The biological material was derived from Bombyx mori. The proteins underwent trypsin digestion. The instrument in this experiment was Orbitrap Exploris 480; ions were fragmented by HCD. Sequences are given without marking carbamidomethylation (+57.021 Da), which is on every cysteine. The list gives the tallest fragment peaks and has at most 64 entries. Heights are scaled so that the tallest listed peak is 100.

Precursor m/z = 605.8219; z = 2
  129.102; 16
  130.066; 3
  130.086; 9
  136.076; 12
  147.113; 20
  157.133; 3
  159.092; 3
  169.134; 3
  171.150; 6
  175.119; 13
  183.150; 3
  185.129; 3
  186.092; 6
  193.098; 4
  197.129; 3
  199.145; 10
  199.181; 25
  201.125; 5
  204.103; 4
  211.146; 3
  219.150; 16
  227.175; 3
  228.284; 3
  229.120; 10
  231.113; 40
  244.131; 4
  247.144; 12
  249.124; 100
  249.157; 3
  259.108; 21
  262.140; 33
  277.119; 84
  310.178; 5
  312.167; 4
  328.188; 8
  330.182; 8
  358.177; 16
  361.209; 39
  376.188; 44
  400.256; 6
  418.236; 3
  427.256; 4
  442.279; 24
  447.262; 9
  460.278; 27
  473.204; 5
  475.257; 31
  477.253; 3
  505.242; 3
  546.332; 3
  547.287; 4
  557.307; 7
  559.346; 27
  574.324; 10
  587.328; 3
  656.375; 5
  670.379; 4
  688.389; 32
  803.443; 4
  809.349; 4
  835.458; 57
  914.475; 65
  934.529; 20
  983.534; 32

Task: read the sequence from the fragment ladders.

The 2+ precursor ion, m/z 605.8219, has neutral mass 1209.629 Da.

The y ladder begins at 19.018 (water plus a proton) and is read from the C-terminus:
y1 147.113: +128.095 = K
y2 262.140: +115.027 = D
y3 361.209: +99.069 = V
y4 460.278: +99.069 = V
y5 559.346: +99.068 = V
y6 688.389: +129.043 = E
y7 835.458: +147.069 = F
y8 934.529: +99.071 = V
End of the y ladder to MH+: 276.11 = possibly E + F

The b series goes from the N-terminus, and its starting value is a proton (1.007):
b2 277.119: +276.112 = possibly E + F
b3 376.188: +99.069 = V

From these steps alone: <gap 276.112>VFEVVVDK.

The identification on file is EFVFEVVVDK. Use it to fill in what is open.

The gap of 276.112 is EF, calculated 276.111.
Whole peptide: calculated 1209.628 Da, measured 1209.629.

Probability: 0.99
Fragment ions: 249.124 a2 | 277.119 b2 | 835.458 y7 | 376.188 b3 | 361.209 y3 | 262.140 y2 | 688.389 y6 | 475.257 int. VFEV | 460.278 y4 | 559.346 y5 | 259.108 b2-H2O | 934.529 y8 | 147.113 y1 | 219.150 int. FV-CO | 129.102 y1-H2O | 358.177 b3-H2O | 247.144 int. FV | 229.120 int. EV | 199.145 int. VV | 130.086 y1-NH3 | 328.188 int. EVV | 171.150 int. VV-CO | 201.125 int. EV-CO | 310.178 int. EVV-H2O | 670.379 y6-H2O | 427.256 int. EVVV | 244.131 y2-H2O | 418.236 y7++ | 505.242 b4-H2O